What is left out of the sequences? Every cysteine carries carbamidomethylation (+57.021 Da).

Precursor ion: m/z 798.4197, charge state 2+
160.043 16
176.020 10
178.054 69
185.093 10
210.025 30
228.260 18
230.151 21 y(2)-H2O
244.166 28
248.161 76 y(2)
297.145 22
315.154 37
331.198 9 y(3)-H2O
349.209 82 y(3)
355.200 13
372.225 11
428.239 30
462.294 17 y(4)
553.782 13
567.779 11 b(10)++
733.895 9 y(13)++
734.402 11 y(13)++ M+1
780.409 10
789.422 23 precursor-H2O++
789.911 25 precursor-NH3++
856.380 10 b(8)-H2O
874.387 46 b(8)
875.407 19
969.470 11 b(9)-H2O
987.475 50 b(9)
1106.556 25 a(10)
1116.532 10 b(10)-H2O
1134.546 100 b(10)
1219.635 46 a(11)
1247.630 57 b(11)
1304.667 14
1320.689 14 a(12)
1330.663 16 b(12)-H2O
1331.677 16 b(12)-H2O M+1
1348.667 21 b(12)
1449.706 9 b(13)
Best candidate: EGSVTREDLFITTK (high, 99%)
PTMs: none
Chemical formula: C69H114N18O25
Calculated monoisotopic mass: 1594.8203 Da
Bonds covered: 7 of 13
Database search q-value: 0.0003
Precursor neutral mass: 1594.825 Da

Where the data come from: Biological source: Temnothorax nylanderi. Peptides were generated by digestion with trypsin. Instrument = Q Exactive HF; fragmentation = HCD.